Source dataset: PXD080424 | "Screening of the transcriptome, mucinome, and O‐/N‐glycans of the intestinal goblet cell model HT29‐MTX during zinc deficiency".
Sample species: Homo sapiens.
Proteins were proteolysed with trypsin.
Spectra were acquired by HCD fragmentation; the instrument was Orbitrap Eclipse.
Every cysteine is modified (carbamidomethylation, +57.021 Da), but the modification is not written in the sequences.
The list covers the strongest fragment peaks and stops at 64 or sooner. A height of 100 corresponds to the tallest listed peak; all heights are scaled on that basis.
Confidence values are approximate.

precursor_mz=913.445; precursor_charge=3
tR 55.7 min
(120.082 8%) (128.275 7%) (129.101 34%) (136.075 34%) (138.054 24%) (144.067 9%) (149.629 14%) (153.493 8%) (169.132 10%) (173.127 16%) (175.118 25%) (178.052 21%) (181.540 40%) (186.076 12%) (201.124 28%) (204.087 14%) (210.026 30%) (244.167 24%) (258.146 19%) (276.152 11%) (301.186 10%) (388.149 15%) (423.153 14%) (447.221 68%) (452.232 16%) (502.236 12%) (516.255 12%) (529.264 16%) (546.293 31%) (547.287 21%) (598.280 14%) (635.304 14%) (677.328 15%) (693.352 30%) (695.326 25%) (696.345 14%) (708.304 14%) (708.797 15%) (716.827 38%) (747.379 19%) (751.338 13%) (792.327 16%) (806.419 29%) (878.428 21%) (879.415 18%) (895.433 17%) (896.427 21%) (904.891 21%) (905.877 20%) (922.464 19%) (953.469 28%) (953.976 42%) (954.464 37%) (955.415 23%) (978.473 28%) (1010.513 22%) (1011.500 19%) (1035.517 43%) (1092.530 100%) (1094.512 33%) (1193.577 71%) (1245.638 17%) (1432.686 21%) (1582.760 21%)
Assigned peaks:
ion	m/z
y2	276.15
y4	447.22
y5	546.29
y6	693.35
y9	978.47
y10	1035.52
y11	1092.53
y12	1193.58
b2	201.12
b6	696.35
b9	1010.51
b13(2+)	716.83
y1-18	129.10
y2-18	258.15
y5-17	529.26
y8-18(2+)	452.23
b8-17	879.42
b13-17(2+)	708.30
a2	173.13
int YGSD	423.15
F immonium	120.08
Y immonium	136.08
Top hit: ISN[+0.9840]SRHTVNYGSDLTGGGDLFVGNEK, probability 60%; alternatively ISNSRHTVN[+0.9840]YGSDLTGGGDLFVGNEK, probability 25%
Organism: Homo sapiens; Neutral mass: 2737.313 Da